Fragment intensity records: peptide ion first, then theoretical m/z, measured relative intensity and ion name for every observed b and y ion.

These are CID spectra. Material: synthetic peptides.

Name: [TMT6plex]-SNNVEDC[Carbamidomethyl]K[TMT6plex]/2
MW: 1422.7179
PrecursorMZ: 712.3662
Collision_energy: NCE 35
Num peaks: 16
317.2022 5 b1
376.2757 9 y1
431.2452 3 b2
440.2258 100 y5(2+)
536.3064 98 y2
545.2881 7 b3
554.2687 1 y7(2+)
644.3565 13 b4
651.3333 18 y3
773.3991 11 b5
780.3759 15 y4
879.4443 3 y5
888.4260 82 b6
993.4872 5 y6
1048.4567 4 b7
1107.5302 9 y7

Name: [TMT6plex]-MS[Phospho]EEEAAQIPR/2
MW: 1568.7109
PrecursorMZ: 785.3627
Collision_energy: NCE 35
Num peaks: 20
272.1717 30 y2
361.2107 39 b1
385.2558 28 y3
457.2405 13 y8(2+)
513.3143 19 y4
521.7618 1 y9(2+)
528.2090 13 b2
584.3515 40 y5
605.2610 3 y10(2+)
655.3886 88 y6
657.2516 24 b3
913.4738 49 y8
915.3369 49 b5
986.3740 24 b6
1042.5164 100 y9
1057.4110 13 b7
1185.4696 29 b8
1209.5148 21 y10
1298.5537 48 b9
1395.6064 15 b10

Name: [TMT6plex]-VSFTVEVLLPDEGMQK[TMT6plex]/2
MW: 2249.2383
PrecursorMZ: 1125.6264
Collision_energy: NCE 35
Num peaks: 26
376.2757 3 y1
416.2707 2 b2
504.3343 2 y2
563.3391 4 b3
635.3748 1 y3
664.3867 7 b4
692.3962 8 y4
763.4551 10 b5
821.4388 21 y5
892.4977 23 b6
936.4658 4 y6
991.5662 40 b7
1033.5186 100 y7
1104.6503 59 b8
1146.6027 29 y8
1217.7343 59 b9
1259.6866 25 y9
1358.7551 11 y10
1429.8140 7 b11
1487.7977 11 y11
1558.8566 2 b12
1586.8661 5 y12
1687.9138 4 y13
1834.9822 2 y14
1874.9772 2 b15
1922.0143 3 y15

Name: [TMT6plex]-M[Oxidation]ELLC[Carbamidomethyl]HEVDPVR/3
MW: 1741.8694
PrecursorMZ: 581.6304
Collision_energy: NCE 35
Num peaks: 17
175.1190 3 y1
371.2401 66 y3
426.2221 8 y7(2+)
486.2671 4 y4
506.2482 8 b2
515.2566 9 b6(2+)
562.7795 1 y9(2+)
585.3355 2 y5
619.3323 7 b3
629.3121 7 b8(2+)
686.8256 100 b9(2+)
714.3781 11 y6
732.4163 8 b4
735.3519 2 b10(2+)
784.8862 7 b11(2+)
851.4370 5 y7
892.4470 8 b5

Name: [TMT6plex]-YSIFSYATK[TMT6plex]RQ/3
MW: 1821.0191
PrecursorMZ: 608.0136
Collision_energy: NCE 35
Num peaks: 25
303.1775 2 y2
330.7213 1 y3(2+)
381.2452 2 y4(2+)
393.2336 8 b1
416.7637 2 y5(2+)
480.2656 7 b2
498.2954 5 y6(2+)
541.8114 4 y7(2+)
593.3496 75 b3
615.3456 3 y8(2+)
660.4354 2 y3
671.8876 4 y9(2+)
715.4037 30 y10(2+)
740.4180 12 b4
760.4317 21 b9(2+)
761.4831 12 y4
827.4501 20 b5
832.5202 100 y5
838.4822 2 b10(2+)
990.5134 4 b6
995.5836 1 y6
1061.5505 5 b7
1082.6156 3 y7
1162.5981 1 b8
1229.6840 1 y8

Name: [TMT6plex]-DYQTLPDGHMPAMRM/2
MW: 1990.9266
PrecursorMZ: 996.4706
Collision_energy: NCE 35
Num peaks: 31
345.1971 15 b1
437.1999 1 y3
508.2605 6 b2
523.2224 1 y9(2+)
571.7488 3 y10(2+)
605.2898 10 y5
628.8091 11 b9(2+)
636.3190 12 b3
678.8147 3 y12(2+)
694.3293 6 b10(2+)
736.3303 13 y6
737.3668 26 b4
742.8557 3 b11(2+)
778.3743 9 b12(2+)
824.3757 9 y14(2+)
843.8945 7 b13(2+)
850.4508 28 b5
873.3892 11 y7
921.9451 53 b14(2+)
930.4106 100 y8
947.5035 16 b6
1045.4376 7 y9
1062.5305 51 b7
1119.5520 5 b8
1142.4904 33 y10
1255.5745 6 y11
1256.6108 8 b9
1356.6221 6 y12
1387.6514 8 b10
1484.7041 2 b11
1647.7440 11 y14

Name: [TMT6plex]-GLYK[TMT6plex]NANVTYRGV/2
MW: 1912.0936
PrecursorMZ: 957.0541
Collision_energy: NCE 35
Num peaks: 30
287.1917 5 b1
400.2757 14 b2
494.2722 7 y4
553.3422 5 b6(2+)
563.3391 7 b3
595.3198 26 y5
610.3636 37 b7(2+)
659.8978 35 b8(2+)
675.8882 12 y10(2+)
694.3882 9 y6
710.4216 40 b9(2+)
757.4199 19 y11(2+)
791.9533 21 b10(2+)
808.4312 19 y7
813.9619 21 y12(2+)
870.0038 100 b11(2+)
879.4683 51 y8
898.5146 58 b12(2+)
920.5970 28 b4
993.5112 28 y9
1034.6399 21 b5
1105.6770 12 b6
1219.7200 26 b7
1318.7883 23 b8
1350.7692 14 y10
1419.8361 12 b9
1513.8324 14 y11
1582.8993 5 b10
1626.9165 5 y12
1739.0005 7 b11

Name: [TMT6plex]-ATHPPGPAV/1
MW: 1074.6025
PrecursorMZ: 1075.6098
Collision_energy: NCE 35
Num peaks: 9
402.2550 3 b2
440.2504 6 y5
537.3031 100 y6
539.3139 28 b3
636.3667 4 b4
674.3621 7 y7
775.4097 5 y8
790.4409 9 b6
958.5308 9 b8

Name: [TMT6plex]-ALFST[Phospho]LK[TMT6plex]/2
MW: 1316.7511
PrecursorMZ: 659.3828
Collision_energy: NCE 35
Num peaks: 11
301.2073 10 b1
376.2757 40 y1
414.2914 15 b2
489.3598 100 y2
561.3598 21 b3
648.3918 11 b4
757.4058 6 y4
829.4058 6 b5
904.4742 11 y5
942.4899 6 b6
1017.5583 9 y6

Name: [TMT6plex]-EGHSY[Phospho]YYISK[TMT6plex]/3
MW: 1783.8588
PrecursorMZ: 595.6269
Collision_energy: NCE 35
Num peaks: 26
277.1502 2 b3(2+)
288.6996 3 y3(2+)
320.6662 4 b4(2+)
359.2128 3 b1
370.2312 1 y4(2+)
376.2757 31 y1
416.2343 2 b2
442.1811 59 b5(2+)
451.7629 2 y5(2+)
463.3078 91 y2
523.7127 100 b6(2+)
553.2932 18 b3
573.2777 6 y6(2+)
576.3918 57 y3
605.2444 46 b7(2+)
616.7937 3 y7(2+)
640.3252 3 b4
661.7864 16 b8(2+)
685.3232 1 y8(2+)
705.3024 10 b9(2+)
713.8339 5 y9(2+)
739.4551 21 y4
883.3549 2 b5
902.5185 14 y5
1046.4182 3 b6
1209.4816 2 b7

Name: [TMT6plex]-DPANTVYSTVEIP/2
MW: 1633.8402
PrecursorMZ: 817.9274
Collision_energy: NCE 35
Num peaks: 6
728.3776 50 b5
808.4087 75 y7
827.4460 100 b6
990.5094 75 b7
1178.5891 25 b9
1406.7001 50 b11

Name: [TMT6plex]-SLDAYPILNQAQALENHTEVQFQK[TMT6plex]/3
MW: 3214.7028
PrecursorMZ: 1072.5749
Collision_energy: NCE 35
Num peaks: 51
317.2022 2 b1
376.2757 11 y1
430.2863 5 b2
504.3343 6 y2
545.3132 49 b3
616.3503 26 b4
623.3431 7 y8(2+)
651.4027 14 y3
680.3646 3 y9(2+)
744.8859 3 y10(2+)
779.4613 100 y4
801.4279 6 y11(2+)
836.9464 8 y12(2+)
876.4664 10 b6
878.5297 26 y5
900.9757 1 y13(2+)
936.4943 9 y14(2+)
989.5505 30 b7
1000.5236 3 y15(2+)
1007.5723 24 y6
1054.5524 29 b17(2+)
1057.5450 9 y16(2+)
1102.6345 20 b8
1105.0762 9 b18(2+)
1108.6200 41 y7
1114.0870 6 y17(2+)
1169.5974 14 b19(2+)
1170.6292 5 y18(2+)
1216.6775 12 b9
1219.1555 50 y19(2+)
1245.6790 17 y8
1283.1610 9 b21(2+)
1300.6871 10 y20(2+)
1336.2057 35 y21(2+)
1344.7361 9 b10
1356.6952 6 b22(2+)
1359.7218 17 y9
1393.7191 6 y22(2+)
1415.7732 11 b11
1420.7245 7 b23(2+)
1450.2612 4 y23(2+)
1488.7644 17 y10
1543.8318 8 b12
1601.8485 8 y11
1614.8689 7 b13
1672.8856 7 y12
1727.9530 5 b14
1800.9442 3 y13
1856.9956 6 b15
1871.9813 2 y14
1971.0385 3 b16

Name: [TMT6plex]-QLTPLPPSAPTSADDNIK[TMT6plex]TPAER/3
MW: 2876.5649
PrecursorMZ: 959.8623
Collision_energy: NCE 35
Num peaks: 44
358.2288 17 b1
375.1987 2 y3
465.7821 2 y6(2+)
471.3128 21 b2
472.2514 8 y4
522.3242 2 y7(2+)
572.3605 38 b3
573.2991 11 y5
579.3456 52 y8(2+)
636.8591 41 y9(2+)
669.4133 5 b4
694.3726 2 y10(2+)
729.8911 5 y11(2+)
773.4072 5 y12(2+)
782.4974 57 b5
823.9310 5 y13(2+)
872.4574 24 y14(2+)
879.5501 3 b6
907.9760 16 y15(2+)
930.5570 5 y6
951.4919 11 y16(2+)
976.6029 3 b7
1000.0183 8 y17(2+)
1043.6411 6 y7
1048.5447 70 y18(2+)
1063.6349 6 b8
1105.0868 8 y19(2+)
1134.6720 11 b9
1153.6132 100 y20(2+)
1157.6840 13 y8
1204.1370 43 y21(2+)
1252.1941 10 b20(2+)
1260.6790 27 y22(2+)
1272.7109 11 y9
1332.7725 3 b11
1352.2339 13 b22(2+)
1387.7379 5 y10
1458.7750 3 y11
1490.8416 2 b13
1605.8685 13 b14
1720.8955 19 b15
1743.9075 11 y14
1834.9385 2 b16
1999.0294 2 y17

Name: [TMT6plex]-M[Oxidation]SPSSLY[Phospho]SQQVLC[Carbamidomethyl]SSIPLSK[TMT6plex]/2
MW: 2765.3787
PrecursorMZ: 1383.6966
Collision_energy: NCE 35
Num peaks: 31
463.3078 13 y2
464.2376 7 b2
561.2904 2 b3
576.3918 2 y3
648.3224 3 b4
673.4446 100 y4
735.3544 3 b5
786.5287 8 y5
848.4385 4 b6
873.5607 7 y6
959.9810 2 y14(2+)
960.5927 14 y7
1016.5230 1 y15(2+)
1060.0391 1 y16(2+)
1091.4681 6 b7
1103.5551 5 y17(2+)
1120.6234 21 y8
1178.5002 2 b8
1233.7074 18 y9
1306.5588 12 b9
1332.7759 7 y10
1434.6173 5 b10
1460.8345 6 y11
1533.6858 8 b11
1588.8929 2 y12
1646.7699 6 b12
1675.9250 4 y13
1806.8005 2 b13
1893.8325 1 b14
1918.9547 2 y14
1980.8645 1 b15